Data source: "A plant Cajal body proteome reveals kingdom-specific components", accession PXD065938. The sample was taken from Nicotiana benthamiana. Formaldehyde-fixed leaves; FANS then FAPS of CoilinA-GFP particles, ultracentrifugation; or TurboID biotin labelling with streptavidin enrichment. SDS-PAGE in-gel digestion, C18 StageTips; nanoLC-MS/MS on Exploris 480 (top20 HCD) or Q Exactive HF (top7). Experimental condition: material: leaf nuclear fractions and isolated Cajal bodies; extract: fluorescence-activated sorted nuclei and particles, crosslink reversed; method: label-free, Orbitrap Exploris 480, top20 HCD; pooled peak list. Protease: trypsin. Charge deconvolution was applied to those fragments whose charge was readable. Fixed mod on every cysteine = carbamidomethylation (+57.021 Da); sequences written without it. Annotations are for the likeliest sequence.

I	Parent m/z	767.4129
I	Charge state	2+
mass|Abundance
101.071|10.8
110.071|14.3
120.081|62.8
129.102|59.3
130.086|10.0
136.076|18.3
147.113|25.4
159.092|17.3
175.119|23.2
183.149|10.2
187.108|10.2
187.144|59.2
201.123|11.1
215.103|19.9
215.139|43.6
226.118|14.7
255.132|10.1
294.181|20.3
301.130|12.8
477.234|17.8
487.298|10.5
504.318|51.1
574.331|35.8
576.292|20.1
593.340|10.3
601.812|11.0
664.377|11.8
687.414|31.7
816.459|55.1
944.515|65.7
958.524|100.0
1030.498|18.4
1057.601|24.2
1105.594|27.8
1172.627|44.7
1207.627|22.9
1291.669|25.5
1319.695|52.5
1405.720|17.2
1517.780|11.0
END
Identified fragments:
  147.113 y1 +K
  294.181 y2 +F
  504.318 y4 +PL
  958.524 y8
  1105.594 y9 +F
  1291.669 y10 +W
  1405.720 y11 +N
  576.292 b4
  1030.498 b8
  129.102 y1-H2O
  130.086 y1-NH3
  226.118 b2-NH3
  120.081 imm(F)
  159.092 imm(W)
Candidate: KNWFPDIEPLFK
P(correct): 90%
Other contenders: none
Formula: C76H108N16O18
Monoisotopic mass: 1532.8028 Da
Share of listed intensity explained: 42%
Observed mass: 1532.811 Da